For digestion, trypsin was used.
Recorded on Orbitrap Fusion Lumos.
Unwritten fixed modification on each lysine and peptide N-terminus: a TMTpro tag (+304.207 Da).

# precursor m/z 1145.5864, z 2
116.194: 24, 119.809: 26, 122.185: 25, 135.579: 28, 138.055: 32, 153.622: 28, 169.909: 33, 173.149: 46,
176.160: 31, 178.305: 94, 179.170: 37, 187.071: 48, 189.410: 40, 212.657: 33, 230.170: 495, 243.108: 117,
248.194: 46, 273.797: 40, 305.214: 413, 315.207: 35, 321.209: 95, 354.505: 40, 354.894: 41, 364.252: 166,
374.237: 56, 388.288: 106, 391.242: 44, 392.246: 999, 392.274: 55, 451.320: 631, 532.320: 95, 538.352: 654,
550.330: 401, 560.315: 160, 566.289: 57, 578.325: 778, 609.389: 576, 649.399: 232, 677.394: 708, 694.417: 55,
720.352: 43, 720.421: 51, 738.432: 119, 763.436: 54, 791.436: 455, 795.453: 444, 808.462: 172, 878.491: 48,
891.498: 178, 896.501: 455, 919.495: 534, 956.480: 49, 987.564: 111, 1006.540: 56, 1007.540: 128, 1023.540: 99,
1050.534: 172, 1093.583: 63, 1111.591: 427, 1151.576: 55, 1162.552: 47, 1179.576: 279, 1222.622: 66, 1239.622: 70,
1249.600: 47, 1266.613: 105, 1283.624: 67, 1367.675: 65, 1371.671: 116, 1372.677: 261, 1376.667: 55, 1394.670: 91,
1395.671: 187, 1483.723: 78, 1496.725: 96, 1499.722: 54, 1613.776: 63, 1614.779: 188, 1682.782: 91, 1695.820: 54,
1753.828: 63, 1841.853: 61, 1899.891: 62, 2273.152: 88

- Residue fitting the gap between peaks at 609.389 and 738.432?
  For a gap of 129.043, the match is glutamate (E), with residue mass 129.043.

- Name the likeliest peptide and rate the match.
  - SWVNQMESQTGEASK [confident, 99%]

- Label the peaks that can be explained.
  451.320,y1 +K
538.352,y2 +S
609.389,y3 +A
738.432,y4 +E
795.453,y5 +G
896.501,y6 +T
1111.591,y8 +SQ
1371.671,y10 +ME
1499.722,y11 +Q
1613.776,y12 +N
392.246,b1 +S
578.325,b2 +W
677.394,b3 +V
791.436,b4 +N
919.495,b5 +Q
1050.534,b6 +M
1179.576,b7 +E
1266.613,b8 +S
1394.670,b9 +Q
720.421,y4-H2O
878.491,y6-H2O
1006.540,y7-H2O
1007.540,y7-NH3
1093.583,y8-H2O
1222.622,y9-H2O
1695.820,y13-NH3
560.315,b2-H2O
1162.552,b7-NH3
1376.667,b9-H2O
364.252,a1
550.330,a2
649.399,a3
763.436,a4
891.498,a5
1151.576,a7
187.071,internal-GE
243.108,internal-NQ
305.214,whole tag

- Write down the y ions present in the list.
  y1, y2, y3, y4, y5, y6, y8, y10, y11 and y12.

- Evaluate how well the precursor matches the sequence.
  The error is +1.1 ppm relative to the theoretical m/z of 1145.5851.

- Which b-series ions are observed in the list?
  b1, b2, b3, b4, b5, b6, b7, b8 and b9.